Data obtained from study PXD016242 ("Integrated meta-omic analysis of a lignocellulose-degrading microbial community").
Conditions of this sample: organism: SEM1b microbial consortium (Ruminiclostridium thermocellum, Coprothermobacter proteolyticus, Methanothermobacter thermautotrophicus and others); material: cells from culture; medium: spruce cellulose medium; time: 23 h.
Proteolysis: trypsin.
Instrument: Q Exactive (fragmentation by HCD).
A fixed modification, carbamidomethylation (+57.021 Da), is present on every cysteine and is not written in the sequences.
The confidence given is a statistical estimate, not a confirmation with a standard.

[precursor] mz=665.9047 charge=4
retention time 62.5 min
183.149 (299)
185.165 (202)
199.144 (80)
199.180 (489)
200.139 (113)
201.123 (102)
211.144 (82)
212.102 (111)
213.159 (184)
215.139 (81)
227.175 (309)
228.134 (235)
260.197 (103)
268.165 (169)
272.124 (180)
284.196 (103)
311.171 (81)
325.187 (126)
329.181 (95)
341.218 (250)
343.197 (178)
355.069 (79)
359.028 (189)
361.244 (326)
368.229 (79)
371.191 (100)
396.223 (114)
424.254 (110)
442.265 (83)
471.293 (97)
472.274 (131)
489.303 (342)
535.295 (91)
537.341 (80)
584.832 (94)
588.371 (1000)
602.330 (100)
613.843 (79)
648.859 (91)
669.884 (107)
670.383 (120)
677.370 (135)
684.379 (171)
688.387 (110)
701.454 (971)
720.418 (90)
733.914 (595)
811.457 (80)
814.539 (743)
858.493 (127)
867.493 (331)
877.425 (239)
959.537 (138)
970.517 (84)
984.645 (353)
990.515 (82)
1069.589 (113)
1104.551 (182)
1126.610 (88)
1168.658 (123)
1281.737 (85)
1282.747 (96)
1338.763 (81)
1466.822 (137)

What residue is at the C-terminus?
Lysine [K].

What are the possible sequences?
VGDVKDKDIVVIGAGPIGILLVQTLK
Confidence: 0.99

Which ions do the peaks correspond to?
  260.197 y2
  361.244 y3
  489.303 y4
  588.371 y5
  701.454 y6
  814.539 y7
  984.645 y9
  272.124 b3
  371.191 b4
  970.517 b9
  1069.589 b10
  535.295 b10^2
  1168.658 b11
  584.832 b11^2
  1281.737 b12
  1338.763 b13
  669.884 b13^2
  1466.822 b15
  733.914 b15^2
  867.493 b18^2
  471.293 y4-H2O
  472.274 y4-NH3
  858.493 b18-H2O^2
  343.197 a4
  183.149 internal-PI-CO
  185.165 internal-IV-CO
  199.144 internal-VV
  199.180 internal-IL-CO
  200.139 internal-VQ-CO
  211.144 internal-PI
  213.159 internal-IV
  215.139 internal-TL
  227.175 internal-IL
  228.134 internal-VQ
  268.165 internal-GPI
  284.196 internal-IGI
  311.171 internal-VQT-H2O
  325.187 internal-GPIG
  329.181 internal-VQT
  341.218 internal-LVQ
  442.265 internal-LVQT
  670.383 b13^2 M+1
  1282.747 b12 M+1